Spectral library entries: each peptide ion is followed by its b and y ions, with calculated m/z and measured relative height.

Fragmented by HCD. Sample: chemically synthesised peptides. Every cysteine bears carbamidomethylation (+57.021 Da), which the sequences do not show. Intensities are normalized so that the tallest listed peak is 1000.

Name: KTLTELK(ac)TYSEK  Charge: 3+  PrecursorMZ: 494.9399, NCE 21
147.11 ... 40 y1
276.16 ... 20 y2
314.15 ... 110 y5++
343.23 ... 40 b3
363.19 ... 130 y3
399.21 ... 210 y6++
428.76 ... 200 b7++
444.28 ... 40 b4
455.75 ... 240 y7++
479.28 ... 90 b8++
520.27 ... 10 y8++
526.25 ... 240 y4
570.79 ... 40 y9++
573.32 ... 350 b5
604.33 ... 10 b10++
627.30 ... 1000 y5
668.85 ... 30 b11++
686.41 ... 170 b6
797.40 ... 290 y6
856.51 ... 100 b7
910.49 ... 30 y7
957.56 ... 40 b8

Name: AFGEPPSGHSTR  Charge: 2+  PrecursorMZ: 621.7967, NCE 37
175.12 ... 80 y1
219.11 ... 300 b2
276.13 ... 260 b3
276.17 ... 20 y2
322.66 ... 40 y6++
363.20 ... 40 y3
371.19 ... 390 y7++
405.18 ... 10 b4
419.71 ... 690 y8++
500.26 ... 40 y4
557.28 ... 90 y5
644.31 ... 150 y6
741.36 ... 510 y7
838.42 ... 1000 y8
967.46 ... 20 y9
1024.48 ... 160 y10

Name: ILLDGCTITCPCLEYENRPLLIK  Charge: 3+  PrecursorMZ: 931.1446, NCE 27
147.11 ... 50 y1
227.18 ... 1000 b2
260.20 ... 60 y2
340.26 ... 90 b3
373.28 ... 30 y3
427.28 ... 10 y7++
455.29 ... 130 b4
512.31 ... 20 b5
573.34 ... 20 y9++
583.42 ... 50 y5
672.34 ... 40 b6
694.40 ... 20 y11++
739.52 ... 20 y6
773.39 ... 80 b7
822.94 ... 460 y13++
853.56 ... 70 y7
886.47 ... 50 b8
902.96 ... 380 y14++
953.48 ... 940 y15++
982.60 ... 40 y8
1010.02 ... 470 y16++
1060.55 ... 500 y17++
1140.56 ... 230 y18++
1145.67 ... 60 y9
1147.55 ... 30 b10
1153.53 ... 30 b19++
1169.07 ... 580 y19++
1210.08 ... 20 b20++
1226.59 ... 760 y20++
1283.13 ... 550 y21++
1339.67 ... 20 y22++
1387.79 ... 20 y11
1644.88 ... 140 y13
1804.91 ... 30 y14
1905.96 ... 50 y15

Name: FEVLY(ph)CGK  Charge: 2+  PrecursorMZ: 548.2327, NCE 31
147.11 ... 30 y1
204.13 ... 50 y2
277.12 ... 840 b2
360.64 ... 80 y5++
364.16 ... 270 y3
376.19 ... 100 b3
410.18 ... 70 y6++
489.27 ... 10 b4
607.19 ... 510 y4
720.28 ... 680 y5
819.35 ... 1000 y6
948.39 ... 120 y7

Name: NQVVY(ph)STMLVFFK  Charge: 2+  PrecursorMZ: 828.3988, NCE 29
147.11 ... 150 y1
243.11 ... 1000 b2
294.18 ... 80 y2
342.18 ... 380 b3
441.25 ... 390 b4
540.32 ... 90 y4
657.81 ... 60 y10++
707.35 ... 80 y11++
784.44 ... 60 y6
972.52 ... 180 y8
1215.55 ... 800 b10
1314.62 ... 730 y10
1413.69 ... 500 y11

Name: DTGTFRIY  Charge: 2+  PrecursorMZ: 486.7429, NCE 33
182.08 ... 120 y1
217.08 ... 170 b2
295.17 ... 30 y2
375.15 ... 10 b4
451.27 ... 100 y3
598.33 ... 360 y4
678.32 ... 70 b6
699.38 ... 190 y5
756.40 ... 1000 y6
791.40 ... 10 b7